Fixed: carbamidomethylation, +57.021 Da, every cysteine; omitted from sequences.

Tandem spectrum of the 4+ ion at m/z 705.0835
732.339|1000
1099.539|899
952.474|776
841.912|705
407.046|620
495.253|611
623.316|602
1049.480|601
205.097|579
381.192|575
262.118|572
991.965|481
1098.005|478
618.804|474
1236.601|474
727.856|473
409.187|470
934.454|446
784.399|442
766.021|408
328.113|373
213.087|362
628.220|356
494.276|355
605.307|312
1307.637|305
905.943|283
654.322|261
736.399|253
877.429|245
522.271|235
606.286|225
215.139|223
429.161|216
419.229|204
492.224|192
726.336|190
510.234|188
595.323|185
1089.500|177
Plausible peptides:
  GFGFITPDDGGADLFAHFSEIQGSGFK - 0.99
Mods: none | Calculated mass: 2816.3082 Da | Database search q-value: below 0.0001 | Source protein: Cold shock-like protein CspA (H16_B0002, Q0K5B6) | Position in protein: 14-40 | Protein's organism: Cupriavidus necator | Observed mass: 2816.305 Da
Explained peaks:
495.253 y_5
736.399 y_7
952.474 y_9
1099.539 y_10
1236.601 y_11
618.804 y_11^2+
1307.637 y_12
654.322 y_12^2+
727.856 y_13^2+
784.399 y_14^2+
841.912 y_15^2+
877.429 y_16^2+
905.943 y_17^2+
934.454 y_18^2+
991.965 y_19^2+
1049.480 y_20^2+
732.339 y_21^3+
766.021 y_22^3+
205.097 b_2
262.118 b_3
409.187 b_4
522.271 b_5
623.316 b_6
1098.005 b_21^2+
606.286 y_6-NH3
1089.500 y_21-NH3^2+
605.307 b_6-H2O
381.192 a_4
494.276 a_5
595.323 a_6
213.087 int PD
215.139 int IT
328.113 int PDD
419.229 int GFIT
429.161 int TPDD

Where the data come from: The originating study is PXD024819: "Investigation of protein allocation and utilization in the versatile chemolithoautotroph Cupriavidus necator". Organism(s): Cupriavidus necator H16. Experimental condition: strain: H16 (DSM 428); genome: GCA_000009285.2; material: whole cells; setting: chemostat steady state; medium: minimal medium, ammonium limitation (fructose carbon source); dilution rate: 0.20 per hour. The digest was prepared with trypsin. Which instrument and fragmentation? Q Exactive HF and HCD.